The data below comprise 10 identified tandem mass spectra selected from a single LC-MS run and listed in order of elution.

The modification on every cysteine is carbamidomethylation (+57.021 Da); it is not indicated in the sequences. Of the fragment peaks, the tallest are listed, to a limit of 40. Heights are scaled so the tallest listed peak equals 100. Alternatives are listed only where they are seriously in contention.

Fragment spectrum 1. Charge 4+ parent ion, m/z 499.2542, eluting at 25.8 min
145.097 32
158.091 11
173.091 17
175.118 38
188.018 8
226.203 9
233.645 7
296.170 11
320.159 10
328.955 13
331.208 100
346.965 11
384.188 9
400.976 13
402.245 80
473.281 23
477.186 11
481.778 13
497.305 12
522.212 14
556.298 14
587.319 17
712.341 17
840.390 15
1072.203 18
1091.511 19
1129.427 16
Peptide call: TAFVHALTHNGNSGNAAGVR (90%)
Mass error: -0.1 ppm
Fragment assignments: y1 = 175.118 | y3 = 331.208 | y4 = 402.245 | y5 = 473.281 | y6 = 587.319 | b2 = 173.091 | b3 = 320.159 | y1-NH3 = 158.091 | a2 = 145.097

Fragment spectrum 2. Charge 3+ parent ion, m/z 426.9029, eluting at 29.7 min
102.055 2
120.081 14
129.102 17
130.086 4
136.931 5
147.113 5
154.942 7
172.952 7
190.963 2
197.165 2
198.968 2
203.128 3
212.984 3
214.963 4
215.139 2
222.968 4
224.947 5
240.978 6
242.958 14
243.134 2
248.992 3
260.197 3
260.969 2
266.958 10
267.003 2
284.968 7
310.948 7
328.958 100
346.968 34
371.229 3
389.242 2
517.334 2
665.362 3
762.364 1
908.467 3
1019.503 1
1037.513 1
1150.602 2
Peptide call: KIEDEFKELK (90%)
Mass error: +0.1 ppm
Fragment assignments: y1 = 147.113 | y2 = 260.197 | y3 = 389.242 | y4 = 517.334 | y7 = 908.467 | y8 = 1037.513 | y9 = 1150.602 | b3 = 371.229 | b6 = 762.364 | b8 = 1019.503 | y1-H2O = 129.102 | y1-NH3 = 130.086 | imm(E) = 102.055 | imm(F) = 120.081

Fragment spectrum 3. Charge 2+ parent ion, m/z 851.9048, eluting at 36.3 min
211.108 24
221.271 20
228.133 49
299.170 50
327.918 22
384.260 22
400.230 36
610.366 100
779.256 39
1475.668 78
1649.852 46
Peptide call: VQAYSDEEGNPIGPAR (90%)
Mass error: -0.5 ppm
Fragment assignments: y4 = 400.230 | y6 = 610.366 | y14 = 1475.668 | b2 = 228.133 | b3 = 299.170 | b2-NH3 = 211.108

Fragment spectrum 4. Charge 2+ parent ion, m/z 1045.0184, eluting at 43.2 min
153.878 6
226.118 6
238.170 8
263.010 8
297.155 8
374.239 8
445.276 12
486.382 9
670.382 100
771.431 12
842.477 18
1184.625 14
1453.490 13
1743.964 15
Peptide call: ASGLGDNYQNNIATPQAVQK (90%)
Mass error: -0.6 ppm
Fragment assignments: y3 = 374.239 | y4 = 445.276 | y6 = 670.382 | y7 = 771.431 | y8 = 842.477 | PQ internal = 226.118 | PQA internal = 297.155

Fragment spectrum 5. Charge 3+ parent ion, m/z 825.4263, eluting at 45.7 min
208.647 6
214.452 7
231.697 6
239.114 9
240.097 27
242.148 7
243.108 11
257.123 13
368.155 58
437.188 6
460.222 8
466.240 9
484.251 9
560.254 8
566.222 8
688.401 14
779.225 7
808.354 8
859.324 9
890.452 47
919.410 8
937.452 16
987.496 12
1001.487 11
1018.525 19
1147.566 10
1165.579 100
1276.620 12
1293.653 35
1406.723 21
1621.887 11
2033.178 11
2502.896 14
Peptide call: QQQVQNQTLLQFQSDQGDKIK (90%)
Mass error: +0.4 ppm
Fragment assignments: y6 = 688.401 | y8 = 890.452 | y9 = 1018.525 | y10 = 1165.579 | y11 = 1293.653 | y12 = 1406.723 | b2 = 257.123 | b4 = 484.251 | y9-NH3 = 1001.487 | y10-H2O = 1147.566 | y11-NH3 = 1276.620 | y17-NH3(2+) = 987.496 | b2-H2O = 239.114 | b2-NH3 = 240.097 | b3-NH3 = 368.155 | b4-H2O = 466.240 | b8-H2O = 937.452 | LQ internal = 242.148 | QN internal = 243.108

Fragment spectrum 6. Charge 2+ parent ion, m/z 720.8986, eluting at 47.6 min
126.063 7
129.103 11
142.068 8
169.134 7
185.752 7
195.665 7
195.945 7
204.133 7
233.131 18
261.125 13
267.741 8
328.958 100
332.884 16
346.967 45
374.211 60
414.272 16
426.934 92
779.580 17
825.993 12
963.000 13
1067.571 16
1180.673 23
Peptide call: M(ox)IILNSPQNPIGK (90%)
Mass error: +1.4 ppm
Fragment assignments: y2 = 204.133 | y4 = 414.272 | y10 = 1067.571 | y11 = 1180.673 | b2 = 261.125 | b3 = 374.211 | y1-H2O = 129.103 | a2 = 233.131

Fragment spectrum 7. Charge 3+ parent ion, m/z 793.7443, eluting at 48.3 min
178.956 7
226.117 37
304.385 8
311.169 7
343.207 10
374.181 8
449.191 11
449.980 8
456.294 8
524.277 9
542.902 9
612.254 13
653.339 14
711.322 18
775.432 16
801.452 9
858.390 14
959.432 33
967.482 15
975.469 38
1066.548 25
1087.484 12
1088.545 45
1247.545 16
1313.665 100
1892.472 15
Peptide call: GIDKEPQAQVPQIDDSTTLPAR (90%)
Mass error: +1.4 ppm
Fragment assignments: y3 = 343.207 | y4 = 456.294 | y9 = 975.469 | y10 = 1088.545 | y12 = 1313.665 | b9 = 967.482 | b10 = 1066.548 | PQ internal = 226.117 | PQAQV internal = 524.277

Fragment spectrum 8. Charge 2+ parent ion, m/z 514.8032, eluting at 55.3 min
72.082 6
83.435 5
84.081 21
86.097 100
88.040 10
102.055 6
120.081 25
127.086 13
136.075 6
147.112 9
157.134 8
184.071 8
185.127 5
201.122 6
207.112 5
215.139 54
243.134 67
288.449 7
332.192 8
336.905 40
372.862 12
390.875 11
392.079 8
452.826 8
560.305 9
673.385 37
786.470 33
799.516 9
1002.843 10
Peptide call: LEIIDLNAK (99%)
Mass error: +0.5 ppm
Fragment assignments: y1 = 147.112 | y3 = 332.192 | y5 = 560.305 | y6 = 673.385 | y7 = 786.470 | b2 = 243.134 | y2-NH3 = 201.122 | a2 = 215.139 | imm(K-NH3) = 84.081 | imm(L/I) = 86.097 | imm(D) = 88.040 | imm(E) = 102.055

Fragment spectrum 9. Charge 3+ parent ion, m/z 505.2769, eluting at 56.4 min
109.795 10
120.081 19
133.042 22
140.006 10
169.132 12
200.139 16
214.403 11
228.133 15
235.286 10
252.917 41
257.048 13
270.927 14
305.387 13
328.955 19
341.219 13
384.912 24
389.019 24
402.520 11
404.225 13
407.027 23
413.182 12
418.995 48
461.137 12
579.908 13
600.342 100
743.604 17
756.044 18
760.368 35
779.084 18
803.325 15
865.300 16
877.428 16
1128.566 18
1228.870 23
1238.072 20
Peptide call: NILVNSICPVAASR (90%)
Mass error: +0.4 ppm
Fragment assignments: y4 = 404.225 | y6 = 600.342 | y7 = 760.368 | b2 = 228.133 | b3 = 341.219 | a2 = 200.139 | imm(C(cam)) = 133.042

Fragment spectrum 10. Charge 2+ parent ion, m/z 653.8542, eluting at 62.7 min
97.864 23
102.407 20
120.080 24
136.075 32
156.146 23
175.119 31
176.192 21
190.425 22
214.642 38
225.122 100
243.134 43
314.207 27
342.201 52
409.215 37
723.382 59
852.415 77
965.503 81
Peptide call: (ac)-SLVLEKADSFR (99%)
Mass error: +0.8 ppm
Fragment assignments: y1 = 175.119 | y3 = 409.215 | y6 = 723.382 | y7 = 852.415 | y8 = 965.503 | b2 = 243.134 | b3 = 342.201 | b2-H2O = 225.122 | a3 = 314.207 | imm(F) = 120.080

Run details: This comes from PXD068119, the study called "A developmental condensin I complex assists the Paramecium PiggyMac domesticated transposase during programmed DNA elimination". Sample: Paramecium tetraurelia. Proteolysis was carried out with trypsin. MS/MS acquired on timsTOF Pro 2.